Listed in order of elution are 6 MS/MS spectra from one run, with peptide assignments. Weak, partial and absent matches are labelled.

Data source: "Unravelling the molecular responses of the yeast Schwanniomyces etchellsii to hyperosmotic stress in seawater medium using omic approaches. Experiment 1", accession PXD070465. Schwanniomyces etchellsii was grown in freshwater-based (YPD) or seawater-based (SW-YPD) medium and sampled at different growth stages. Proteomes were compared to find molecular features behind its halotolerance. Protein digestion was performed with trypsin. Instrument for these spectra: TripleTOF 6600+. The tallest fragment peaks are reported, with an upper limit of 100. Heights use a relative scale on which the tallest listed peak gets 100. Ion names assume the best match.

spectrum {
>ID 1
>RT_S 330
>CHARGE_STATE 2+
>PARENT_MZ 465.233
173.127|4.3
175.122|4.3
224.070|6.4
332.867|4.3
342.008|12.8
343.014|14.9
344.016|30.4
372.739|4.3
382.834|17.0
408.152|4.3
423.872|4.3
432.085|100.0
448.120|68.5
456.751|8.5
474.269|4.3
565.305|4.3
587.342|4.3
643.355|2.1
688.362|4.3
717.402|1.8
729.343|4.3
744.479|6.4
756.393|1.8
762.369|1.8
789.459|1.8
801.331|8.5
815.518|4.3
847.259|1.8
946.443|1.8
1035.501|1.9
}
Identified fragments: none
Candidates: no peptide assigned

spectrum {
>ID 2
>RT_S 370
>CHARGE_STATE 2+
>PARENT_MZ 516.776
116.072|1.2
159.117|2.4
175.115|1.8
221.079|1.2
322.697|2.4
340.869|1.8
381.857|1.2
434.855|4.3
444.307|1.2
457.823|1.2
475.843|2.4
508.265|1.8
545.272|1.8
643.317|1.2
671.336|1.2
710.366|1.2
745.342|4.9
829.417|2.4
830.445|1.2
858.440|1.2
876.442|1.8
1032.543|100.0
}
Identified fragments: 876.442 -> y8; 545.272 -> b5; 745.342 -> b7 +AE; 858.440 -> b8 +L; 508.265 -> p-NH3++; 1032.543 -> p
Candidates:
#1 RSVSDAELR (0.85)

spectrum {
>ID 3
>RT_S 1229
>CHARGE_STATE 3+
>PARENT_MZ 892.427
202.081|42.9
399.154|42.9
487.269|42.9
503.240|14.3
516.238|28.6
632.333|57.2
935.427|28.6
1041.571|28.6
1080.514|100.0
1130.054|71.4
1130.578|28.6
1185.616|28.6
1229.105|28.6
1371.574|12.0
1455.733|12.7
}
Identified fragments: 1080.514 -> y22++; 1130.054 -> y23++ +V; 202.081 -> b2 +NS; 516.238 -> b5 +SQV; 1229.105 -> y25-NH3++
Candidates:
#1 NSSQVSLASATSEESKDVASTSSAFGK (0.60)

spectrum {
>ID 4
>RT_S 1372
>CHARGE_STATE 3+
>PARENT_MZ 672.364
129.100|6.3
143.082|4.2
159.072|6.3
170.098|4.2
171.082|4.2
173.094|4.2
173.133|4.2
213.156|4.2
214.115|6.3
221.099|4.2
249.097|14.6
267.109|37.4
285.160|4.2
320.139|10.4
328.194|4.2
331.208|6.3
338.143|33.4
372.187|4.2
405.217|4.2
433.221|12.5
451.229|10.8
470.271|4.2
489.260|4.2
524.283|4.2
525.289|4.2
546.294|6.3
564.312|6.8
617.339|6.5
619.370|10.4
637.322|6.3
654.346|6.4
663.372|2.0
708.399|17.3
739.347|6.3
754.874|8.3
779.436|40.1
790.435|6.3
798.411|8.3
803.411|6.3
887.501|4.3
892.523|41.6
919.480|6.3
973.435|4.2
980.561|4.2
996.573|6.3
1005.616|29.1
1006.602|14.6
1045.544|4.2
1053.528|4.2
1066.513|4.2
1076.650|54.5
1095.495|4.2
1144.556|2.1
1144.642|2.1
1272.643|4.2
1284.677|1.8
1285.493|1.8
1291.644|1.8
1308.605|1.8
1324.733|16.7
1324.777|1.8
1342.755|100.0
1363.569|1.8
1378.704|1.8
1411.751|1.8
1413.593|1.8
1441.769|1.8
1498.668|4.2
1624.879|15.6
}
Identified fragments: none
Candidates: not identified
Several fragments fit a peptide of similar m/z: EHALLAYTLGVR (2+), giving 267.109 -> b2; 331.208 -> y3; 338.143 -> b3; 451.229 -> b4; 564.312 -> b5; 708.399 -> y6; 779.436 -> y7; 798.411 -> b7; 892.523 -> y8; 1005.616 -> y9; 1076.650 -> y10

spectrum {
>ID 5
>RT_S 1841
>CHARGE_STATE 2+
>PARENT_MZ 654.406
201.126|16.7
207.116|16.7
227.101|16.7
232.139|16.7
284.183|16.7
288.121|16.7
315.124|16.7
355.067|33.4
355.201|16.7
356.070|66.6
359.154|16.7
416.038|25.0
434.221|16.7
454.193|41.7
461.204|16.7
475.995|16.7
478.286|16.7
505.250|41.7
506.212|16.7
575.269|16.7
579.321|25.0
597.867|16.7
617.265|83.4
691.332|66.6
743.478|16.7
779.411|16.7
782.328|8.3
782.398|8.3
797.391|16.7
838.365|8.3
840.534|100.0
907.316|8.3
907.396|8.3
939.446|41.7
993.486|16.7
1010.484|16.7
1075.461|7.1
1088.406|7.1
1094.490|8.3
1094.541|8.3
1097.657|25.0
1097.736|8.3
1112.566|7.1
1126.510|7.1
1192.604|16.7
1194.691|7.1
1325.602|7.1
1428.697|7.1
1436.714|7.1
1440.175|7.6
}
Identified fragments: 743.478 -> y7; 840.534 -> y8 +P; 1097.657 -> y11 +ASV; 597.867 -> y12++ +P
Candidates:
#1 IPASVPALLLSAR (0.70)

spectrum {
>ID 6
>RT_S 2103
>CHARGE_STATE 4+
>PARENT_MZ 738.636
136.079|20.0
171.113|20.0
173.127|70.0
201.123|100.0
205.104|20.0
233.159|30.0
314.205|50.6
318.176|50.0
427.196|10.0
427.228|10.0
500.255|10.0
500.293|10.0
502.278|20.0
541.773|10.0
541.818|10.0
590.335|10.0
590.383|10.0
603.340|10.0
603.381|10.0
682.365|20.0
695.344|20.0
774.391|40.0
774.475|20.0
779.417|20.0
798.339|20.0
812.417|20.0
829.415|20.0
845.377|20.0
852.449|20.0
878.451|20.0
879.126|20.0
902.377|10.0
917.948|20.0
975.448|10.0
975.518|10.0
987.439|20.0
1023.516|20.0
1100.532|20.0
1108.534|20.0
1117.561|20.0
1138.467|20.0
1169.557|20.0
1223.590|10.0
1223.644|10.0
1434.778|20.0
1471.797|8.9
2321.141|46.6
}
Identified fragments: 774.475 -> y7; 502.278 -> y9++ +ND; 2321.141 -> y20; 774.391 -> y20+++; 201.123 -> b2 +SL; 314.205 -> b3 +L; 1117.561 -> y10-NH3; 500.293 -> b5-H2O; 1023.516 -> b18-NH3++; 173.127 -> a2
Candidates:
#1 SLLFGLPSLPHYEYLSMNDAIDTVKK (0.60)